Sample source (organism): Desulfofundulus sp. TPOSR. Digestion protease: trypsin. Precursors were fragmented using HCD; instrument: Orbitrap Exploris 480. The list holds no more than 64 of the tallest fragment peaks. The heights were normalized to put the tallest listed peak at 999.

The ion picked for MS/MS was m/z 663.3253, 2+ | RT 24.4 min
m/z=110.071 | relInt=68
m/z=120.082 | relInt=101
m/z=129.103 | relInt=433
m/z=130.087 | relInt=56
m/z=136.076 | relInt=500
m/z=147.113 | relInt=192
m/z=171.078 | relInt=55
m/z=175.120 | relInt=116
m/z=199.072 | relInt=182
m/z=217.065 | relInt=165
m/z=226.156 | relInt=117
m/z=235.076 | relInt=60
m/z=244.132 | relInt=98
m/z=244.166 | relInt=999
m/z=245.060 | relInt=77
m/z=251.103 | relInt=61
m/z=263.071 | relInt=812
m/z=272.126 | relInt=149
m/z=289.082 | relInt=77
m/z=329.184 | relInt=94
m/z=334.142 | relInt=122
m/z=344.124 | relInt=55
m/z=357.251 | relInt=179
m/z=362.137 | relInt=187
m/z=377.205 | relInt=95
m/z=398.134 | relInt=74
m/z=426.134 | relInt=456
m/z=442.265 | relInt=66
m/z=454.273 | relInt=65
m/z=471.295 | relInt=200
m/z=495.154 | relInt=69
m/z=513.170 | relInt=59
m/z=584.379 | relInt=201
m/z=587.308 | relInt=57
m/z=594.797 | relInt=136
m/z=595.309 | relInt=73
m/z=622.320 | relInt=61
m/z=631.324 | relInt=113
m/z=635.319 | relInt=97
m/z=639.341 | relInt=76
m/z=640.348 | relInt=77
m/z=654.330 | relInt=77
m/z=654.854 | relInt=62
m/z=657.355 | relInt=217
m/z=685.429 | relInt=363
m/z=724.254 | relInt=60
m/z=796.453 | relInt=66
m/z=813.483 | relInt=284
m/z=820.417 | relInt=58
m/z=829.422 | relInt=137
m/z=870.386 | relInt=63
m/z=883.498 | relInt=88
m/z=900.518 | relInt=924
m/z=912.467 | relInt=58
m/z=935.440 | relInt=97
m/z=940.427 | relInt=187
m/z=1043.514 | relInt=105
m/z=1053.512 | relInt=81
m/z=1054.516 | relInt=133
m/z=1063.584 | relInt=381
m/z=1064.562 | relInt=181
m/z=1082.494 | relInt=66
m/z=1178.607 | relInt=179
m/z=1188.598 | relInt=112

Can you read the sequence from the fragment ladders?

Charge 2+ and m/z 663.3253 put the neutral mass of the precursor at 1324.636 Da.

y series read C-terminus first; origin at water plus a proton (19.018):
y1 147.113: +128.095 = K
y2 244.166: +97.053 = P
y3 357.251: +113.085 = L/I
y4 471.295: +114.044 = N
y5 584.379: +113.084 = L/I
y6 685.429: +101.050 = T
y7 813.483: +128.054 = Q
y8 900.518: +87.035 = S
y9 1063.584: +163.066 = Y
y10 1178.607: +115.023 = D
Interval from the last y ion to the full peptide (MH+): 147.04 = M(+15.99)

From the N-terminus, the b series, with one proton (1.007) as its origin:
b2 263.071: +262.064 = a gap that fits D + M(+15.99), or M + M (order open)
b3 426.134: +163.063 = Y
b4 513.170: +87.036 = S
b(n) 1082.494: +569.324 = an open gap
Remainder from the last b ion to MH+ minus water: 225.14 = a gap that fits K + P (order open)

The match is M[Oxidation]DYSQTLNLPK (calculated mass 1324.633 Da). The masses do not tell L from I, so that choice is not read from the ladders.

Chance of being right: 99%
Fragment matches:
129.103	y1-H2O
130.087	y1-NH3
136.076	imm Y
147.113	y1
199.072	b2-CH4SO
226.156	y2-H2O
235.076	a2
244.166	y2
245.060	b2-H2O
251.103	int YS
263.071	b2
329.184	int TLN
357.251	y3
362.137	b3-CH4SO
398.134	a3
426.134	b3
442.265	int TLNL
454.273	y4-NH3
471.295	y4
495.154	b4-H2O
513.170	b4
584.379	y5
631.324	prec-CH4SO(2+)
685.429	y6
796.453	y7-NH3
813.483	y7
883.498	y8-NH3
900.518	y8
1063.584	y9
1082.494	b9
1178.607	y10
Probable second peptide in the scan: DGVIADYDVTEK, 2+, precursor 662.82. Ions: b3 272.126, y3 377.205, y8 940.427, y9 1053.512